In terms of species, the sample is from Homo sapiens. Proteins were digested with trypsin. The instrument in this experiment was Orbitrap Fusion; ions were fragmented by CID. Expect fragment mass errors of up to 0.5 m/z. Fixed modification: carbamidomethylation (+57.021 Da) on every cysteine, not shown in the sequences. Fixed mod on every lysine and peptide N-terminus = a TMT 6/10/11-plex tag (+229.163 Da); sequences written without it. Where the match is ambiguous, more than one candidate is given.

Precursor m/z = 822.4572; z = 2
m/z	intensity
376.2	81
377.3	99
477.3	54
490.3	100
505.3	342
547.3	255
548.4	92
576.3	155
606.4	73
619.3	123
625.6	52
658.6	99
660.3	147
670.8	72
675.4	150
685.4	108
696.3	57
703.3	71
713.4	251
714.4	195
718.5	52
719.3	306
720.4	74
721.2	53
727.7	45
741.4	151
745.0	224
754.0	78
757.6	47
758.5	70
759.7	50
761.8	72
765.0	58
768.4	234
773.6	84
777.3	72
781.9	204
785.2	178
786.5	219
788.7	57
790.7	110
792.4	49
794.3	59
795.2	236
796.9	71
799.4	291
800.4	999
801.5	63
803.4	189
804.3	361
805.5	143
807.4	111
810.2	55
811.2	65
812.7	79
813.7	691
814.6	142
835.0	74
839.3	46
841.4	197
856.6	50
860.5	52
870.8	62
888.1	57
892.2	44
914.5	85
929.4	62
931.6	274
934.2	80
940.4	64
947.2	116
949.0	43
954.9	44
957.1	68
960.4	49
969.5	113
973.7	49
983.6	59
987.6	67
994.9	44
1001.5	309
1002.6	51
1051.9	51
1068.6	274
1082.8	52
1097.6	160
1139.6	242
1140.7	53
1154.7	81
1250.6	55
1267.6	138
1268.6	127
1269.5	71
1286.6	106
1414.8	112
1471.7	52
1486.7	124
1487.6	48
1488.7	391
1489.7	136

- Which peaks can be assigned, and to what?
  y1 (376.2) | b1 (377.3) | a2 (477.3) | y2 (490.3) | b2 (505.3) | y3 (547.3) | y3+i (548.4) | b3 (576.3) | y4 (675.4) | a4 (685.4) | b4-NH3 (696.3) | b4 (713.4) | y5 (803.4) | precursor-H2O^2 (813.7) | b5 (841.4) | y6-NH3 (914.5) | y6 (931.6) | b6 (969.5) | y7 (1068.6) | b7 (1097.6) | y8 (1139.6) | y8+i (1140.7) | b8 (1154.7) | y9 (1267.6) | b9 (1268.6) | b9+i (1269.5)

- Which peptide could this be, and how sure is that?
  FQAHQQQGNK (99%)

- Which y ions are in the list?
  y1, y2, y3, y4, y5, y6, y7, y8 and y9.